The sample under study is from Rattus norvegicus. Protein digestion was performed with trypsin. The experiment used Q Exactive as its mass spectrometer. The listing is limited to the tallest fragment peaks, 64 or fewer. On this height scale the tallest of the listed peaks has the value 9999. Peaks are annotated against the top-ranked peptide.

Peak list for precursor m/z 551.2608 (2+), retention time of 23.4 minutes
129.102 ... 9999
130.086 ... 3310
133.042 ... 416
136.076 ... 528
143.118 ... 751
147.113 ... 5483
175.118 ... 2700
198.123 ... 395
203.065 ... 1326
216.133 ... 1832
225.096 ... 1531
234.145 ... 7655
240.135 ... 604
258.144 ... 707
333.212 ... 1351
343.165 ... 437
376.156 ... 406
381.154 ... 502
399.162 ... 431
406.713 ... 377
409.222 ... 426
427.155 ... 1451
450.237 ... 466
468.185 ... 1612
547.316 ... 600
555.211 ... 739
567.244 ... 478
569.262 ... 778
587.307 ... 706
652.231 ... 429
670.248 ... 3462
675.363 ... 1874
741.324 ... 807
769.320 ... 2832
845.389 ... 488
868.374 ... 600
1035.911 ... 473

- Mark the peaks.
  129.10 y1-H2O
130.09 y1-NH3
147.11 y1
203.07 b2
216.13 y2-H2O
225.10 int(SH)
234.15 y2
333.21 y3
376.16 b7-H2O²⁺
381.15 int(HQD)
399.16 a4
406.71 y7²⁺
427.16 b4
450.24 y8²⁺
468.19 int(DSHQ)
547.32 y5
555.21 b5
652.23 b6-H2O
670.25 b6
675.36 y6
769.32 b7
868.37 b8

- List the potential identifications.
  SDSHQDVVSK - 99%

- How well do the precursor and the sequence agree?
  m/z calculated: 551.2622. Resulting error: -2.5 ppm.

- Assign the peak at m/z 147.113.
  Peak at m/z 147.113, assigned y1: the last residue (K), charge 1+.